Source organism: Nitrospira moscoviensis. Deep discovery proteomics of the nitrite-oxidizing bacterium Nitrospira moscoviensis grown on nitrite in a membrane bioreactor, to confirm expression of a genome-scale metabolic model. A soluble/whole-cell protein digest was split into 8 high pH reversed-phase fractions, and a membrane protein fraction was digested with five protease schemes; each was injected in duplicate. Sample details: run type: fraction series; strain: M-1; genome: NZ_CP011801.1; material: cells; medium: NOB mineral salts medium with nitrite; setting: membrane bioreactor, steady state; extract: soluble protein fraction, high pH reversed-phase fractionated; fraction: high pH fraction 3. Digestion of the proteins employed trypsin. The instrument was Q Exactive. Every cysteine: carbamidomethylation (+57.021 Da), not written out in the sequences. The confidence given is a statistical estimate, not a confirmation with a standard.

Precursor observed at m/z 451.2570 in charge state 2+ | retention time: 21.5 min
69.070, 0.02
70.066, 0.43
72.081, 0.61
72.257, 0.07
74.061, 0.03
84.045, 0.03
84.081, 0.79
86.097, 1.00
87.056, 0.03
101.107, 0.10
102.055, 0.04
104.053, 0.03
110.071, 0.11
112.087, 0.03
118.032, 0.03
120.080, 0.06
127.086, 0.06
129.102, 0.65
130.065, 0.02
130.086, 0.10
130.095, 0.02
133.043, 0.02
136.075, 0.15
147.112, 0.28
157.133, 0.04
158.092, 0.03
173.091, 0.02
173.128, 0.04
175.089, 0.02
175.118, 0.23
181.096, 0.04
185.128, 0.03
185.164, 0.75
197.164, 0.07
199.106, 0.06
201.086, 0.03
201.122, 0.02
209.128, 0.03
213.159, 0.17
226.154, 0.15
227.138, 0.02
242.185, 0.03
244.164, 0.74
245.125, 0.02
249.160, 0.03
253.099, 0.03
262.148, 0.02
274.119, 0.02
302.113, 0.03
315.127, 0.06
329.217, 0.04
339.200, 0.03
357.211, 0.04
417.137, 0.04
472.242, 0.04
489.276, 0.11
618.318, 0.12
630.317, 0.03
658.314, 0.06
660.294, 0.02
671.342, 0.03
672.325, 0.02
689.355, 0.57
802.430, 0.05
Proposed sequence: VIAENLSR (confidence 99%)
Modifications: none | Monoisotopic mass: 900.5029 Da | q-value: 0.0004 | Source protein: ABC-type transport auxiliary lipoprotein component domain-containing protein (NITMOv2_0079, A0A0K2G6C7) | Organism: Nitrospira moscoviensis | Order not fixed by the main ion series: V1-I2, N5-L6
Fragment annotation: 175.118 [y1], 262.148 [y2], 489.276 [y4], 618.318 [y5], 689.355 [y6], 213.159 [b2], 158.092 [y1-NH3], 245.125 [y2-NH3], 671.342 [y6-H2O], 672.325 [y6-NH3], 185.164 [a2], 157.133 [int. IA-CO], 173.091 [int. AE-CO], 173.128 [int. LS-CO], 185.128 [int. IA], 201.086 [int. AE], 201.122 [int. LS], 315.127 [int. AEN], 72.081 [imm V], 84.045 [imm E-H2O], 86.097 [imm L/I], 87.056 [imm N], 102.055 [imm E], 112.087 [imm R-NH3]